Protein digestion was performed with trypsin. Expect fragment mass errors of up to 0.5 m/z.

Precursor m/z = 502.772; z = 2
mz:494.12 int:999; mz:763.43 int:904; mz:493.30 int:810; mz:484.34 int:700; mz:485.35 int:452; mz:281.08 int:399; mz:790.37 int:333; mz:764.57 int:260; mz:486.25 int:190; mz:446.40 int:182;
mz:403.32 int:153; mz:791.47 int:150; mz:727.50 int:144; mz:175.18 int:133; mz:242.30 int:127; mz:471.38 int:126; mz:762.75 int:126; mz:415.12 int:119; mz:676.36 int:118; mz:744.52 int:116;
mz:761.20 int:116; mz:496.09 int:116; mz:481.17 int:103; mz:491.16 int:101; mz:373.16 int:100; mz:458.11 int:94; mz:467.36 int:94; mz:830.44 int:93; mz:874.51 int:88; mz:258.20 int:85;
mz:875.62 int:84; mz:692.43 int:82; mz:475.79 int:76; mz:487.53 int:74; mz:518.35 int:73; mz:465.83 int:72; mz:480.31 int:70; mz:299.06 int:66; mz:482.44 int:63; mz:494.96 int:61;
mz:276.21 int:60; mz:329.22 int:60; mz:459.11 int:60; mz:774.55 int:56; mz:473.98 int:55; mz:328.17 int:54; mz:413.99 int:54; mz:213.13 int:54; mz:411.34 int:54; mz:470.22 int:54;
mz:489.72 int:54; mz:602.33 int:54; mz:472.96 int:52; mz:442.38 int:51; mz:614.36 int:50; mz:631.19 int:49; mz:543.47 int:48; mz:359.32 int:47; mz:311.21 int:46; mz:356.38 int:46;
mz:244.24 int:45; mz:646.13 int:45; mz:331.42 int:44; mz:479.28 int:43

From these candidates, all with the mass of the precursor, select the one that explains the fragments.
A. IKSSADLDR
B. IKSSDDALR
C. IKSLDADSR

Best fit: A

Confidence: 98%
Peaks accounted for: 175.18 y1, 242.30 b2, 311.21 b3-H2O, 329.22 b3, 403.32 y3, 446.40 y8++, 494.12 precursor-H2O++, 518.35 y4, 602.33 b6, 676.36 y6, 763.43 y7, 764.57 y7 isotope, 830.44 b8, 874.51 y8-NH3